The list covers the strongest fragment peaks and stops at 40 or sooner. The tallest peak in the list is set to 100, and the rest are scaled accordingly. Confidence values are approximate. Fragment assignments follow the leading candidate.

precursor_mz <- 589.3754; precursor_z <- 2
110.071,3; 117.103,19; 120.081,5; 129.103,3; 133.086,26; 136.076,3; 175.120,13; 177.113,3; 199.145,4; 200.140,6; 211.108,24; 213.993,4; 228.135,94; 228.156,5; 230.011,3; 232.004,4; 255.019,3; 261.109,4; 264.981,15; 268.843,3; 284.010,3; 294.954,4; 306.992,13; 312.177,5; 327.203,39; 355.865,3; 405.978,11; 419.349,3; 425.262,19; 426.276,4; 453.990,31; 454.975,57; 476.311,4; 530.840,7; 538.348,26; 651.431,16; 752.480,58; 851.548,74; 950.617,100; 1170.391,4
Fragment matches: 175.12 -> y1+ | 312.18 -> y2+ | 425.26 -> y3+ | 538.35 -> y4+ | 651.43 -> y5+ | 752.48 -> y6+ | 851.55 -> y7+ | 950.62 -> y8+ | 228.14 -> b2+ | 327.20 -> b3+ | 426.28 -> b4+ | 530.84 -> y9-H2O++ | 211.11 -> b2-NH3+ | 200.14 -> a2+ | 199.15 -> internal VV | 110.07 -> immonium H
Assignment: VQVVTLLLHR
Reliability: firm, 99%
Modifications: none
Molecular formula: C54H96N16O13
Calculated monoisotopic mass: 1176.7343 Da
Precursor error: +1.7 ppm
Intensity explained: 68%
Backbone bonds with an ion: 8 of 9
Source protein: Ankyrin repeat domain-containing protein 18A (ANKRD18A, Q8IVF6)

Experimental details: The sample was taken from Homo sapiens. Digested with trypsin. The data were collected using HCD fragmentation.